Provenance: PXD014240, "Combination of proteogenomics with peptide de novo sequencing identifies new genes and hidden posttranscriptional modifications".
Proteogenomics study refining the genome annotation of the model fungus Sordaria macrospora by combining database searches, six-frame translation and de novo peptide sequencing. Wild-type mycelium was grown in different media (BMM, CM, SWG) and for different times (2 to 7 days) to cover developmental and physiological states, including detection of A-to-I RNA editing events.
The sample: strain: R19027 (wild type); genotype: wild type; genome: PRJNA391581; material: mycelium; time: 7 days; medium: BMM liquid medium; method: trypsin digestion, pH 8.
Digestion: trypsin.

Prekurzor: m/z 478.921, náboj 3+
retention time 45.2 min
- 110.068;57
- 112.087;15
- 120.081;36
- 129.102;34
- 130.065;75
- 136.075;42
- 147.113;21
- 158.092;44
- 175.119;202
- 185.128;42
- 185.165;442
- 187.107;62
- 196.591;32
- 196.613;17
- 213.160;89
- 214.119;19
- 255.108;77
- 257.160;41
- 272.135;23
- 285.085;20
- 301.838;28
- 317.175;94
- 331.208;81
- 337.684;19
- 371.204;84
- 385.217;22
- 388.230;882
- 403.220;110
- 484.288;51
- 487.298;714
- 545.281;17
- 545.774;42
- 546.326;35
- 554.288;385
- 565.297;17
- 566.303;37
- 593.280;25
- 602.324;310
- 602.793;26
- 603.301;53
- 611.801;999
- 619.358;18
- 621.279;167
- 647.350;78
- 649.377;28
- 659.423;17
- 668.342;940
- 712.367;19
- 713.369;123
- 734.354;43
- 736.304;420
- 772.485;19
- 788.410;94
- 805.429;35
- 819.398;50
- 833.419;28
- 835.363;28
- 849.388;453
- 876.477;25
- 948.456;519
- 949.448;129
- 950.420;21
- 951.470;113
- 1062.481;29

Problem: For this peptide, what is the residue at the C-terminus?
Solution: R, arginine.

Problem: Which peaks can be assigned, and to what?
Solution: 175.119 -> y1+; 331.208 -> y3+; 388.230 -> y4+; 487.298 -> y5+; 602.324 -> y6+; 788.410 -> y7+; 951.470 -> y8+; 554.288 -> y9++; 611.801 -> y10++; 668.342 -> y11++; 213.160 -> b2+; 484.288 -> b4+; 647.350 -> b5+; 948.456 -> b7+; 158.092 -> y1-NH3+; 257.160 -> y2-NH3+; 371.204 -> y4-NH3+; 545.281 -> y9-H2O++; 545.774 -> y9-NH3++; 602.793 -> y10-H2O++; 185.165 -> a2+; 619.358 -> a5+; 214.119 -> int. VGG; 272.135 -> int. DR; 385.217 -> int. LDR; 621.279 -> int. DRYW; 112.087 -> imm. R-NH3; 136.075 -> imm. Y

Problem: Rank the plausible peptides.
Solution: VLDRYWDVGGVR (prob. 99%)

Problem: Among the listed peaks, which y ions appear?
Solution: y1, y3, y4, y5, y6, y7, y8, y9, y10 and y11.

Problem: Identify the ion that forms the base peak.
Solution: The ion observed at m/z 611.801 is y10++. It represents the last 10 residues (DRYWDVGGVR), charge 2+.

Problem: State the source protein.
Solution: Xaa-Pro aminopeptidase (SMACR_02260, A0A8S8ZKV1), residues 539 to 550.

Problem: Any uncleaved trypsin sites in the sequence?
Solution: 1, on the C-terminal side of R4.